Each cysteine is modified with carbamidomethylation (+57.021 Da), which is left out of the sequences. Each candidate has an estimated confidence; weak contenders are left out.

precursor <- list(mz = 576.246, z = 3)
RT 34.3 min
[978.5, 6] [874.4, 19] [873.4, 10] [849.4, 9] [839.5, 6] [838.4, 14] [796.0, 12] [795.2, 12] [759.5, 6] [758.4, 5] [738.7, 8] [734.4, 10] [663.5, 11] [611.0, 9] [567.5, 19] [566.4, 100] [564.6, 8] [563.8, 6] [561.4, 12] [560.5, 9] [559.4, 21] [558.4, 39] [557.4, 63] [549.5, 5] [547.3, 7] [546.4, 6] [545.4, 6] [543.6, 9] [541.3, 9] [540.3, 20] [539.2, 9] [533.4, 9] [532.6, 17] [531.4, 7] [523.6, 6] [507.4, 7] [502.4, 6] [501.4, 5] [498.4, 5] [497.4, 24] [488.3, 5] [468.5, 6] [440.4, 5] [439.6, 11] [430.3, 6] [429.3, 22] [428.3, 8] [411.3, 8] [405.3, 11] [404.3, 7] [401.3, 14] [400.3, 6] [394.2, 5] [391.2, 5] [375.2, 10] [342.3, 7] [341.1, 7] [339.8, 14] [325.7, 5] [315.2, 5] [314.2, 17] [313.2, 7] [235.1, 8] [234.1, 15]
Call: no peptide assigned

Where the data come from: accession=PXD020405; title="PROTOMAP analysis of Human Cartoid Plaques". The sample derives from Homo sapiens. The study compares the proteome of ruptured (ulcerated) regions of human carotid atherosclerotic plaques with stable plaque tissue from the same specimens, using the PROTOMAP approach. Sample conditions: material: carotid atherosclerotic plaque tissue; clinical group: carotid atherosclerosis; method: SDS-PAGE in-gel tryptic digest, label-free LC-MS/MS; fraction: gel band 3. Digestion was done with trypsin. Precursors were fragmented using CID. Fragments were measured at unit resolution, so match them within 0.5 m/z.